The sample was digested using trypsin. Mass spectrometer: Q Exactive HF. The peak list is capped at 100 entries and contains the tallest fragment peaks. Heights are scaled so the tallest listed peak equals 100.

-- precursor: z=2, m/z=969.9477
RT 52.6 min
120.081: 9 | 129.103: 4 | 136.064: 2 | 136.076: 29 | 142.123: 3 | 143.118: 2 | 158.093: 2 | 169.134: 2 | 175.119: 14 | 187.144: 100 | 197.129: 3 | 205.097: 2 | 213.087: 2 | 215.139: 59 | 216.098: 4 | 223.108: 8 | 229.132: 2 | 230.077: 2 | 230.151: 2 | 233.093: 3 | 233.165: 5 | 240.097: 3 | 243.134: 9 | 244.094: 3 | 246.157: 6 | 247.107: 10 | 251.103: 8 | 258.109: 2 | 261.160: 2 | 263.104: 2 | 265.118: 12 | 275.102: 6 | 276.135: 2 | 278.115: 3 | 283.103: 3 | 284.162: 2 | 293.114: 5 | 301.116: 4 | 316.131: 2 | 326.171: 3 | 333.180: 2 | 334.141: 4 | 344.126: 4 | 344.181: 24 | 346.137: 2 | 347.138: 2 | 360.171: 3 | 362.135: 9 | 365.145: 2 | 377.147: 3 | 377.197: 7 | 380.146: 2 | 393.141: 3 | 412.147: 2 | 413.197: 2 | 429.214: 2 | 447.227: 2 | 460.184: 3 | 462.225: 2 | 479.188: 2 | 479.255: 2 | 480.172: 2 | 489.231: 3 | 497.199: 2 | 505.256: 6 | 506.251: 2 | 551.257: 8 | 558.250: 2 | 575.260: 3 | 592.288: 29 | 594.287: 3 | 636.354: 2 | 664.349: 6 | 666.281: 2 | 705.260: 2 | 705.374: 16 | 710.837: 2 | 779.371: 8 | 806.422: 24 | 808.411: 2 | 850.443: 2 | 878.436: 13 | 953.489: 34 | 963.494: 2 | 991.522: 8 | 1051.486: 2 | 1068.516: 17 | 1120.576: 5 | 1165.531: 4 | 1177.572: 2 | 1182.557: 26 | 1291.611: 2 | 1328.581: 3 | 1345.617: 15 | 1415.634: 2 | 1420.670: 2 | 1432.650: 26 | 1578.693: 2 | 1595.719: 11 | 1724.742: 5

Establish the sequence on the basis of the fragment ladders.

The precursor appears at m/z 969.9477 with charge 2+; its neutral mass is 1937.881 Da.

The y series is read from the C-terminus and starts from water plus a proton (19.018):
y1 175.119: +156.101 = R
y2 246.157: +71.038 = A
y3 377.197: +131.040 = M
y4 505.256: +128.059 = Q
y5 592.288: +87.032 = S
y6 705.374: +113.086 = L/I
y7 806.422: +101.048 = T
y8 953.489: +147.067 = F
y9 1068.516: +115.027 = D
y10 1182.557: +114.041 = N
y11 1345.617: +163.060 = Y
y12 1432.650: +87.033 = S
y13 1595.719: +163.069 = Y
How far from the last y ion to MH+? 343.17 = a gap (residues unknown)

Beginning at a proton (1.007), read the b ions from the N-terminus:
b2 215.139: +214.132 = a gap that fits L/I + T (order open)
b3 344.181: +129.042 = E

Sequence with mass gaps: <214.132>EYSYNDFTLSQMAR. L is written for L/I.

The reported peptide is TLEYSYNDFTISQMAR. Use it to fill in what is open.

The gap of 214.132 is TL, calculated 214.132.
The peptide's calculated mass is 1937.883 Da.

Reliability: 0.99
Ion assignments: 120.081 is imm(F), 136.076 is imm(Y), 158.093 is y1-NH3, 175.119 is y1, 187.144 is a2, 197.129 is b2-H2O, 215.139 is b2, 216.098 is internal-SQ, 223.108 is internal-YS-CO, 229.132 is y2-NH3, 230.077 is internal-ND, 233.093 is internal-YS-H2O, 243.134 is internal-LE, 246.157 is y2, 251.103 is internal-YS, 263.104 is internal-DF, 265.118 is internal-EY-CO, 275.102 is internal-EY-H2O, 278.115 is internal-YN, 293.114 is internal-EY, 326.171 is b3-H2O, 344.181 is b3, 347.138 is internal-SQM, 360.171 is y3-NH3, 362.135 is internal-EYS-H2O, 365.145 is internal-SYN, 377.147 is internal-NDF, 377.197 is y3, 380.146 is internal-EYS, 393.141 is internal-YND, 480.172 is internal-SYND, 489.231 is b4-H2O, 505.256 is y4, 575.260 is y5-NH3, 592.288 is y5, 705.374 is y6, 806.422 is y7, 953.489 is y8, 1051.486 is y9-NH3, 1068.516 is y9, 1165.531 is y10-NH3, 1182.557 is y10, 1345.617 is y11, 1415.634 is y12-NH3, 1432.650 is y12, 1578.693 is y13-NH3, 1595.719 is y13